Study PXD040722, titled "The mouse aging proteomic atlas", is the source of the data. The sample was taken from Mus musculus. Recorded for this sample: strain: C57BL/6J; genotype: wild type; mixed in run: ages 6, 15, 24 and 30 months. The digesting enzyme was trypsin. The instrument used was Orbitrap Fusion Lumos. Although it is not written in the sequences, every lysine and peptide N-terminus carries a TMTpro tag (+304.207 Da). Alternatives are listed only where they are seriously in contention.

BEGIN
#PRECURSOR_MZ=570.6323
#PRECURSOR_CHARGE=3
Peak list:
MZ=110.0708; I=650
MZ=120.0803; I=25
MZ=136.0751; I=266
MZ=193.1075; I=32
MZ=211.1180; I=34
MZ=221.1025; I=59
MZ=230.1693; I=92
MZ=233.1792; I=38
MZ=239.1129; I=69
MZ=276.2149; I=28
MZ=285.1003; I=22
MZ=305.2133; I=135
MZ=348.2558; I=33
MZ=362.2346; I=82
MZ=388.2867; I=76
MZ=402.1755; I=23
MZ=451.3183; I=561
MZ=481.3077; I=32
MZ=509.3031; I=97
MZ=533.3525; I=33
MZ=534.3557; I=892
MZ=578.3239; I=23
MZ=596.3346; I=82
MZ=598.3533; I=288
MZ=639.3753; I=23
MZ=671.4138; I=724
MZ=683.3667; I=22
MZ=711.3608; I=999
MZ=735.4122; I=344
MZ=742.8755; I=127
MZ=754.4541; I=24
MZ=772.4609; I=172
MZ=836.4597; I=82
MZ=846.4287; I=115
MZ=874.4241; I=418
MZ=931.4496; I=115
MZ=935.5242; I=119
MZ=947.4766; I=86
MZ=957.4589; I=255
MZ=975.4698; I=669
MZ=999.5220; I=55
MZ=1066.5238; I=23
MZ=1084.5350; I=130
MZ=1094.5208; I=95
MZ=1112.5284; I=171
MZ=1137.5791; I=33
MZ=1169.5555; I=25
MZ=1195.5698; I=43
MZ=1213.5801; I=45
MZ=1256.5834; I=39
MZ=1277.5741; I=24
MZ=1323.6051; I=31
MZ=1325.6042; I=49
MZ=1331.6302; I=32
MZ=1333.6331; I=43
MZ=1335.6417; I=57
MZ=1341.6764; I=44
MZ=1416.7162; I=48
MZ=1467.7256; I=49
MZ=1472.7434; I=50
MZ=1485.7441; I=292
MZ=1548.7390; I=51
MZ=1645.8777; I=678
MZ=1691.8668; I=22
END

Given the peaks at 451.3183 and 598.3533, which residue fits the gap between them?
The observed gap, 147.0350, agrees with the residue mass of methionine (M) with oxidation, 147.0354.

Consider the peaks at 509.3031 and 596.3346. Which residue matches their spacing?
The match is serine (S): gap 87.0315, residue mass 87.0320.

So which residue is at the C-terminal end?
Lysine [K].

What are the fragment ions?
y1 (451.3183) | y2 (598.3533) | y3 (735.4122) | y4 (836.4597) | y5 (999.5220) | b1 (362.2346) | b2 (509.3031) | b3 (596.3346) | b4 (711.3608) | b5 (874.4241) | b6 (975.4698) | b7 (1112.5284) | y2-64 (534.3557) | y3-64 (671.4138) | y4-64 (772.4609) | y5-64 (935.5242) | y7-64 (1137.5791) | y8-17 (1331.6302) | b3-18 (578.3239) | b6-18 (957.4589) | b7-18 (1094.5208) | b8-64 (1195.5698) | a2 (481.3077) | a4 (683.3667) | a5 (846.4287) | a6 (947.4766) | a7 (1084.5350) | internal-TH-28 (211.1180) | internal-TH-18 (221.1025) | internal-TH (239.1129) | internal-HM(ox) (285.1003) | internal-YTH (402.1755) | H immonium (110.0708) | F immonium (120.0803) | Y immonium (136.0751) | tag ion (305.2133)

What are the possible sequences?
GFSDYTHM(ox)K (99%)

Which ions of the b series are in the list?
b1, b2, b3, b4, b5, b6 and b7.

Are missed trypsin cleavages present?
Zero missed sites.

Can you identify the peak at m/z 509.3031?
m/z 509.3031 corresponds to b2, i.e. the first 2 residues (GF), charge 1+.

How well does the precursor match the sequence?
By calculation the m/z is 570.6319, which means an error of +0.6 ppm.